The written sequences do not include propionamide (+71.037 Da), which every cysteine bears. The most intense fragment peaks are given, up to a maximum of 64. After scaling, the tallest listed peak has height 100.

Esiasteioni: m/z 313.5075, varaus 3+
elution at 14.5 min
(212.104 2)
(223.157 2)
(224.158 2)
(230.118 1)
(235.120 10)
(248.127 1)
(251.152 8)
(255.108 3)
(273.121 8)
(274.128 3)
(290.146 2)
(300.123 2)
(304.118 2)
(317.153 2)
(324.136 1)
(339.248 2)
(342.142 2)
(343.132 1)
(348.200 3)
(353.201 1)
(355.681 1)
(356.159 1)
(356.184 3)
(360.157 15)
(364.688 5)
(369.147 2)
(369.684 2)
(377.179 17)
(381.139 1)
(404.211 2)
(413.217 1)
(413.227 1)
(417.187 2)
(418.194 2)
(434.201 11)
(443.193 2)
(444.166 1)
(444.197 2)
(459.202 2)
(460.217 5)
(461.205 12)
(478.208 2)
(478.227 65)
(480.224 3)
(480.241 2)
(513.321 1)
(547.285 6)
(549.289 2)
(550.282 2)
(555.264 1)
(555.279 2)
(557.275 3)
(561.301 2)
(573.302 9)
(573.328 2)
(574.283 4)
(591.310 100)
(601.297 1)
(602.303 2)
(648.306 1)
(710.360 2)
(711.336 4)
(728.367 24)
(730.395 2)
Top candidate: IPHITSDR
Estimated confidence: 0.99
Modified residues: none; Precursor error: +2.7 ppm; Intensity explained: 76%; Backbone bonds with an ion: 6 of 7; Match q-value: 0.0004; From protein: Dihydropyrimidinase-related protein 1 (CRMP1, Q14194); Organism: Homo sapiens; Cleavage: one end was not made by the enzyme; Residues whose order the peaks leave open: D7-R8
Peak annotations:
* 290.146 = y2
* 377.179 = y3
* 478.227 = y4
* 591.310 = y5
* 728.367 = y6
* 364.688 = y6^2+
* 413.217 = y7^2+
* 348.200 = b3
* 273.121 = y2-NH3
* 360.157 = y3-NH3
* 460.217 = y4-H2O
* 461.205 = y4-NH3
* 573.302 = y5-H2O
* 574.283 = y5-NH3
* 710.360 = y6-H2O
* 711.336 = y6-NH3
* 355.681 = y6-H2O^2+
* 404.211 = y7-H2O^2+
* 223.157 = int. HI-CO
* 235.120 = int. PH
* 251.152 = int. HI

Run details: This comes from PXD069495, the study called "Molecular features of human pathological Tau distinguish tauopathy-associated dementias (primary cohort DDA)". Derived from Homo sapiens. Protease for the digest: trypsin. Data acquired on timsTOF Pro.